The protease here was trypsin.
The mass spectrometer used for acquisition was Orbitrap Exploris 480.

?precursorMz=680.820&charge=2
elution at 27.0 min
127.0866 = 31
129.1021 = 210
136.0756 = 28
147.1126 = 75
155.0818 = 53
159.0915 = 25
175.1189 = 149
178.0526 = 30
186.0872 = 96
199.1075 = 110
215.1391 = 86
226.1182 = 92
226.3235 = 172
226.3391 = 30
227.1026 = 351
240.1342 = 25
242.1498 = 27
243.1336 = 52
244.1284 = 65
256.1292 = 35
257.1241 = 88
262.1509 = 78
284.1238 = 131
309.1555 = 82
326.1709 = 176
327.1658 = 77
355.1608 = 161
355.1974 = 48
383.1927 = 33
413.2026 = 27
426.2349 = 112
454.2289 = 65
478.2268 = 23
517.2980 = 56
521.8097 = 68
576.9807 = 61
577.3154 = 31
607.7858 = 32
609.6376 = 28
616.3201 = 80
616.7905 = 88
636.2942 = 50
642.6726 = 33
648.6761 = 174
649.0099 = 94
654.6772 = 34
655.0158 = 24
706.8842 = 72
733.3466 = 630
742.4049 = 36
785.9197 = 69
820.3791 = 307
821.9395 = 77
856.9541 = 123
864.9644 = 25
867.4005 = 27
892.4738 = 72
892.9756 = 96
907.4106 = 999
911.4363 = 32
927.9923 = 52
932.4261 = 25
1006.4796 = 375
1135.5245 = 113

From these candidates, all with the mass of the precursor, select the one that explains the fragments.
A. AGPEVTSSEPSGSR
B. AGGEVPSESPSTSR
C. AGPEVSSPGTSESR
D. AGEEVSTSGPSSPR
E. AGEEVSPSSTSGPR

AGPEVSSPGTSESR, listed as C. Counting the matched b and y ions gives 9 for A, 4 for B, 13 for C, 2 for D and 2 for E.

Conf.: 99%
Peak annotations: internal GP-CO (127.09), internal GP (155.08), y1 (175.12), internal PE-CO (199.11), b3 (226.12), internal PE (227.10), internal PGT (256.13), y2 (262.15), internal GPE (284.12), internal PEV (326.17), a4 (327.17), b4 (355.16), internal GPEV (383.19), internal PEVS (413.20), a5 (426.23), b5 (454.23), y4 (478.23), y12-H2O²⁺ (607.79), y12²⁺ (616.79), y6 (636.29), y7 (733.35), y8 (820.38), y9 (907.41), y10 (1006.48), y11 (1135.52)